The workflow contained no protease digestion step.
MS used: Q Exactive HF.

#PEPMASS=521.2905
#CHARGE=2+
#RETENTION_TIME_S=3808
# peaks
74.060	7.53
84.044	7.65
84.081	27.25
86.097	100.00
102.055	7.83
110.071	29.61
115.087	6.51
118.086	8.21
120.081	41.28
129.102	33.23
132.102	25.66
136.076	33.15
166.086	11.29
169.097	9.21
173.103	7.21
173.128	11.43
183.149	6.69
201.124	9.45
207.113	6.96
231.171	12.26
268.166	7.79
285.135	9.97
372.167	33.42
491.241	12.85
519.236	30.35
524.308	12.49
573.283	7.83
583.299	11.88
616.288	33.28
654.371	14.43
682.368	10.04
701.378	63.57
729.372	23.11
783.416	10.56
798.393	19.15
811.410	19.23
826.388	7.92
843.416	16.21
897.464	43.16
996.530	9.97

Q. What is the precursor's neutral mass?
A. M = (m/z − 1.00728) × 2 = 1040.566 Da.

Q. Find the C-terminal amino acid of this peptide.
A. It is leucine or isoleucine (L/I).

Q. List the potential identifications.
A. AIHNFVEVL (0.99)

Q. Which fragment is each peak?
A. 86.097 (immonium L/I), 120.081 (immonium F), 110.071 (immonium H), 132.102 (y1), 811.410 (b7), 654.371 (a6), 231.171 (y2), 583.299 (b5), 783.416 (a7), 682.368 (b6), 102.055 (immonium E), 84.044 (immonium E-H2O)

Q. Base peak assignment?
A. Peak m/z 86.097 -> immonium L/I: the immonium ion of leucine or isoleucine.